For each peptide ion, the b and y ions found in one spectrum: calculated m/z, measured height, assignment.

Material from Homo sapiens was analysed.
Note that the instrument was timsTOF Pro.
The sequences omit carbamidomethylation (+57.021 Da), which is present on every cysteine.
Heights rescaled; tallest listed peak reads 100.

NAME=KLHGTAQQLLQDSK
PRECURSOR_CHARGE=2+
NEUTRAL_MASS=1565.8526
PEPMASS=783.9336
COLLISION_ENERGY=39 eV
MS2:
234.145: 28 <y2>
349.172: 52 <y3>
379.245: 91 <b3>
436.267: 72 <b4>
477.230: 65 <y4>
537.314: 76 <b5>
590.314: 67 <y5>
608.352: 27 <b6>
703.398: 68 <y6>
736.410: 28 <b7>
864.469: 26 <b8>
977.553: 25 <b9>
1030.553: 13 <y9>
1131.600: 100 <y10>
1188.622: 13 <y11>
1218.695: 42 <b11>
1325.681: 12 <y12>
1438.765: 52 <y13>

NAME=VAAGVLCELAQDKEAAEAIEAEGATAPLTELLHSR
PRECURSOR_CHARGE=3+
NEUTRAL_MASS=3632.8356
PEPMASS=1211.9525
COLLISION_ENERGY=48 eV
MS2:
299.171: 41 <b4>
398.240: 50 <b5>
399.210: 60 <y3>
511.324: 31 <b6>
512.294: 40 <y4>
533.306: 18 <y9 2+>
568.825: 62 <y10 2+>
619.349: 31 <y11 2+>
625.378: 45 <y5>
654.867: 67 <y12 2+>
671.354: 8 <b7>
683.378: 100 <y13 2+>
742.874: 87 <b14 2+>
747.899: 50 <y14 2+>
754.421: 21 <y6>
778.393: 37 <b15 2+>
783.418: 29 <y15 2+>
800.397: 8 <b8>
813.911: 40 <b16 2+>
847.939: 37 <y16 2+>
855.468: 18 <y7>
878.433: 38 <b17 2+>
913.481: 19 <b9>
913.951: 68 <b18 2+>
968.552: 22 <y8>
970.493: 36 <b19 2+>
984.518: 28 <b10>
1035.015: 48 <b20 2+>
1040.039: 25 <y20 2+>
1065.605: 62 <y9>
1070.533: 38 <b21 2+>
1112.577: 8 <b11>
1135.054: 69 <b22 2+>
1136.642: 72 <y10>
1163.565: 34 <b23 2+>
1199.084: 59 <b24 2+>
1237.690: 29 <y11>
1249.608: 60 <b25 2+>
1308.727: 25 <y12>
1361.188: 37 <y26 2+>
1365.749: 9 <y13>
1484.741: 34 <b14>
1494.791: 32 <y14>
1565.828: 10 <y15>
1686.853: 10 <b33 2+>

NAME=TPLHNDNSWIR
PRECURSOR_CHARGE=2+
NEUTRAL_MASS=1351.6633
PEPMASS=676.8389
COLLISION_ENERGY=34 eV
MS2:
288.203: 59 <y2>
312.192: 100 <b3>
449.251: 69 <b4>
561.314: 17 <y4>
563.294: 77 <b5>
675.357: 31 <y5>
678.321: 62 <b6>
790.384: 46 <y6>
792.363: 28 <b7>
904.427: 31 <y7>
1041.486: 27 <y8>
1065.475: 81 <b9>
1154.570: 31 <y9>
1178.559: 29 <b10>

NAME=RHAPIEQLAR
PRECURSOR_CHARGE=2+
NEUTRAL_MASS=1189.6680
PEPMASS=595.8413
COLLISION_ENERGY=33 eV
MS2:
365.204: 76 <b3>
487.299: 82 <y4>
575.341: 11 <b5>
616.341: 65 <y5>
704.384: 30 <b6>
826.478: 100 <y7>
832.442: 12 <b7>
897.515: 25 <y8>
945.526: 56 <b8>
1016.564: 40 <b9>
1034.574: 53 <y9>

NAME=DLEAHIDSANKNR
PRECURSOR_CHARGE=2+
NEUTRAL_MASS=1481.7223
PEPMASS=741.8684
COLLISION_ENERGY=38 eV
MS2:
289.162: 30 <y2>
358.161: 32 <b3>
417.257: 42 <y3>
429.198: 24 <b4>
531.300: 7 <y4>
566.257: 100 <b5>
602.337: 13 <y5>
679.341: 17 <b6>
689.369: 46 <y6>
794.368: 14 <b7>
804.396: 56 <y7>
881.400: 7 <b8>
917.480: 36 <y8>
952.437: 52 <b9>
1054.539: 14 <y9>
1125.576: 7 <y10>
1254.619: 32 <y11>